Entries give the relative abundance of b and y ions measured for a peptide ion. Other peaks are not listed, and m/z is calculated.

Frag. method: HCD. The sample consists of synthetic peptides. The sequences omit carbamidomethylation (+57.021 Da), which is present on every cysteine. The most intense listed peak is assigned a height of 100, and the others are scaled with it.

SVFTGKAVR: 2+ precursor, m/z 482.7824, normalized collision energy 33
175.119 18 y1
187.108 30 b2
265.674 3 y5(2+)
274.187 3 y2
316.198 16 y6(2+)
334.176 6 b3
345.224 10 y3
389.732 52 y7(2+)
439.266 4 y8(2+)
473.319 6 y4
530.341 49 y5
631.389 63 y6
778.457 100 y7

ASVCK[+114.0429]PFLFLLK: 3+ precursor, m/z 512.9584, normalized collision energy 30
147.113 13 y1
159.076 13 b2
260.197 11 y2
373.281 9 y3
418.175 4 b4
439.281 28 y7(2+)
520.349 28 y4
560.350 18 y8(2+)
633.433 25 y5
640.365 44 y9(2+)
660.313 6 b5
689.899 19 y10(2+)
733.415 14 y11(2+)
780.502 21 y6
877.555 100 y7
1119.693 8 y8
1279.723 3 y9

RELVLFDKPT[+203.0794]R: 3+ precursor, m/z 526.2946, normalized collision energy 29
175.119 7 y1
286.151 2 b2
288.653 1 y3(2+)
352.701 19 y4(2+)
399.235 7 b3
410.214 4 y5(2+)
483.748 5 y6(2+)
498.303 38 b4
540.290 3 y7(2+)
576.299 78 y3
611.388 56 b5
704.394 14 y4
758.456 19 b6
819.421 22 y5
873.483 100 b7
966.489 8 y6
1001.578 3 b8
1079.573 1 y7

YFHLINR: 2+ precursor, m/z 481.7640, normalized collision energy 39
175.119 33 y1
289.162 13 y2
311.139 1 b2
326.698 62 y5(2+)
400.232 4 y6(2+)
402.246 63 y3
448.198 14 b3
515.330 100 y4
652.389 38 y5
799.457 6 y6

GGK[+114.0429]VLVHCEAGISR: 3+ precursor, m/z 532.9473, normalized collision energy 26
115.050 3 b2
175.119 2 y1
262.151 2 y2
357.188 36 b3
375.235 2 y3
396.687 7 y7(2+)
403.238 7 b7(2+)
432.257 12 y4
456.257 15 b4
465.217 42 y8(2+)
503.294 17 y5
514.751 25 y9(2+)
547.774 7 b9(2+)
569.341 8 b5
571.293 48 y10(2+)
583.293 7 b10(2+)
620.827 100 y11(2+)
632.336 12 y6
668.409 11 b6
741.896 22 y12(2+)
770.407 3 y13(2+)
792.367 24 y7
805.468 3 b7
929.426 6 y8